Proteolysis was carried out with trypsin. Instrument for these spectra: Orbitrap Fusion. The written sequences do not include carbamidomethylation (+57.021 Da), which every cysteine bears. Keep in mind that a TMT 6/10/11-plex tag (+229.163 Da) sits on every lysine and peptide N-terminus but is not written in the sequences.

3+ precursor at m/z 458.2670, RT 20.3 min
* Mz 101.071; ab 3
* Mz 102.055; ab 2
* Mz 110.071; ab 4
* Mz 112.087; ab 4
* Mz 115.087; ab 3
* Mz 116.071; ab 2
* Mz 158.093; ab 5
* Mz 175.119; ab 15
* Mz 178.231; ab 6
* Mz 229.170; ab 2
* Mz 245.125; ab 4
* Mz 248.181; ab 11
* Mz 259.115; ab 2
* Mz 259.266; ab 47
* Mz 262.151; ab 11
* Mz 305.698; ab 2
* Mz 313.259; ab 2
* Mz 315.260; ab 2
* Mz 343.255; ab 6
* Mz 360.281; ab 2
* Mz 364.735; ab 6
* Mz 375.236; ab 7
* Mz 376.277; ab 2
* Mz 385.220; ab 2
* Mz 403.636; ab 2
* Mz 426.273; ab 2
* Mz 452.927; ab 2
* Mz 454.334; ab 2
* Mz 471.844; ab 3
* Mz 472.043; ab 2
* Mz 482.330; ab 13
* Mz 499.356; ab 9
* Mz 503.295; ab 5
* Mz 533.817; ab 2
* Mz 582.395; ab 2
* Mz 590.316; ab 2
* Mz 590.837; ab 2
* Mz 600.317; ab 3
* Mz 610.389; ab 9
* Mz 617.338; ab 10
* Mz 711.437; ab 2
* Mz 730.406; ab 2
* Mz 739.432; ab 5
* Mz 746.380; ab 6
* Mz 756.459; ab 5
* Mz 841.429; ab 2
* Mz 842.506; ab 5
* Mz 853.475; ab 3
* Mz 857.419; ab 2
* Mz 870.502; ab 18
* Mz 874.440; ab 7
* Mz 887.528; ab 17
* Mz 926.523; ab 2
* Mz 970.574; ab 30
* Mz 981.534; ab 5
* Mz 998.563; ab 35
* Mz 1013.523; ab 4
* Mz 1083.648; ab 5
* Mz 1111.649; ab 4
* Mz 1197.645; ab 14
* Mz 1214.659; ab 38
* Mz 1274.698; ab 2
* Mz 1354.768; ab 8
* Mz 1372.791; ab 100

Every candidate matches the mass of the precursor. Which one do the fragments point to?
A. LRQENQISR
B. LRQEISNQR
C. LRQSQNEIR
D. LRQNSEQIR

A

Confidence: 99%
What each peak is: {"Q immonium": 101.071, "E immonium": 102.055, "R-NH3 immonium": 112.087, "y1-NH3": 158.093, "y1": 175.119, "y2-NH3": 245.125, "y2": 262.151, "b3-NH3^2": 305.698, "a1": 315.260, "b1": 343.255, "y3": 375.236, "b2-NH3": 482.330, "b2": 499.356, "y4": 503.295, "b8-H2O^2": 590.837, "y5-NH3": 600.317, "b3-NH3": 610.389, "y5": 617.338, "b4-NH3": 739.432, "y6": 746.380, "b4": 756.459, "a5": 842.506, "b5-NH3": 853.475, "y7-NH3": 857.419, "b5": 870.502, "y7": 874.440, "b6-NH3": 981.534, "b6": 998.563, "y8-NH3": 1013.523, "a7": 1083.648, "b7": 1111.649, "prec": 1372.791}